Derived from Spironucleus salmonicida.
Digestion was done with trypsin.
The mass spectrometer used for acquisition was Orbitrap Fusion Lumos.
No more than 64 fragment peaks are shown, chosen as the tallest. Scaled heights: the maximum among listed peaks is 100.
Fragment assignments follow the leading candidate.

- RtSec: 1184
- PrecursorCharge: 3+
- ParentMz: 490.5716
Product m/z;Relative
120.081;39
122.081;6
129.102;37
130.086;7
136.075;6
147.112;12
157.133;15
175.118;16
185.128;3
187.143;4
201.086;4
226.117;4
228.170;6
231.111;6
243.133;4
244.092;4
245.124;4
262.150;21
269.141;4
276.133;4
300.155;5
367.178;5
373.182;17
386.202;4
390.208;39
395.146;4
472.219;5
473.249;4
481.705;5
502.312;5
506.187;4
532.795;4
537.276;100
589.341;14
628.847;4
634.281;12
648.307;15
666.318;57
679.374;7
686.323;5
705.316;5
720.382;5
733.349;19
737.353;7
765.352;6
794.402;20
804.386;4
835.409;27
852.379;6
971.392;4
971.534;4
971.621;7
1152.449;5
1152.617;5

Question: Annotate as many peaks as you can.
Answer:
mz,ion
175.118,y_1 +R
262.150,y_2 +S
390.208,y_3 +Q
537.276,y_4 +F
269.141,y_4 2+
666.318,y_5 +E
737.353,y_6 +A
852.379,y_7 +D
228.170,b_2 +VK
733.349,b_6
367.178,b_6 2+
804.386,b_7 +A
245.124,y_2-NH3
373.182,y_3-NH3
201.086,internal-AE
244.092,internal-DQ
276.133,internal-FQ
506.187,internal-FDQD
120.081,immonium F

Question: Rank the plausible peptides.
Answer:
  VKFDQDAEFQSR (0.98)

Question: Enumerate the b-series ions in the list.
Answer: b2, b6 and b7.

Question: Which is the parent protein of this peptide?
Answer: arginine--tRNA ligase (SS50377_18688, V6LC91), residues 216 to 227.